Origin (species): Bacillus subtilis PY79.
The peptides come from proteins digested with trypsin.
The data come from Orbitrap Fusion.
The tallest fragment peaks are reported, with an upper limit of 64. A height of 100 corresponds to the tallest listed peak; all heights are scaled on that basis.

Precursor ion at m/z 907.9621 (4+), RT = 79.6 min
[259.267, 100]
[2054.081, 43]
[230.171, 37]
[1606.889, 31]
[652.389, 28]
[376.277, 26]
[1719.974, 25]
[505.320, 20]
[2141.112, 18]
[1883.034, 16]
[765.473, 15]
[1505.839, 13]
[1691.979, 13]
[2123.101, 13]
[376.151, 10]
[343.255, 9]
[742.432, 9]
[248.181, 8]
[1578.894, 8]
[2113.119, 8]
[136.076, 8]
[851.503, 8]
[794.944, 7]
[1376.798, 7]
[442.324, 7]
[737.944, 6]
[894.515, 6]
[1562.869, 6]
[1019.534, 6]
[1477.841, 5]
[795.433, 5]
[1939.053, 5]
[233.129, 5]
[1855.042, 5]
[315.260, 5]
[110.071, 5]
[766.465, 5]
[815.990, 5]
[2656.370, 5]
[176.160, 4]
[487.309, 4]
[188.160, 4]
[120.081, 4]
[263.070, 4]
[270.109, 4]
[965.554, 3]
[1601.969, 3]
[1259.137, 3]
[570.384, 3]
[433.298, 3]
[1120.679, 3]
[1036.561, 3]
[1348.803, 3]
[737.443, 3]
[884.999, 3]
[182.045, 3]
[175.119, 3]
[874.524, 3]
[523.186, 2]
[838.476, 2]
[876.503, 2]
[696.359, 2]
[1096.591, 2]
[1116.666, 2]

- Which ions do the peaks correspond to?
  376.277	y1
505.320	y2
652.389	y3
765.473	y4
894.515	y5
965.554	y6
343.255	b1
442.324	b2
570.384	b3
742.432	b5
1019.534	b7
1376.798	b8
1505.839	b9
1606.889	b10
1719.974	b11
1883.034	b12
1259.137	b18^2
487.309	y2-18
876.503	y5-18
794.944	b10-18^2
795.433	b10-17^2
315.260	a1
1348.803	a8
1477.841	a9
1578.894	a10
1691.979	a11
1855.042	a12
263.070	int. DM(+15.99)
376.151	int. PYD
523.186	int. PYDM(+15.99)
120.081	Imm-F
136.076	Imm-Y
230.171	intact tag

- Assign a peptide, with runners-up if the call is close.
  1) (+229.16)-LVQGDYNK(+229.16)ETIYGDSPYDM(+15.99)AELFEK(+229.16): 0.99

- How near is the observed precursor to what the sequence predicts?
  Theoretical m/z 907.9639; mass error -1.9 ppm.

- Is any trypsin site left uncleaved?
  Cleavage was missed after K8, for a total of 1.

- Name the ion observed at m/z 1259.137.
  The ion observed at m/z 1259.137 is b18^2. It represents the first 18 residues (LVQGDYNKETIYGDSPYD), charge 2+.

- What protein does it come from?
  1-(5-phosphoribosyl)-5-[(5-phosphoribosylamino)methylideneamino] imidazole-4-carboxamide isomerase (hisA, O35006), residues 20 to 44.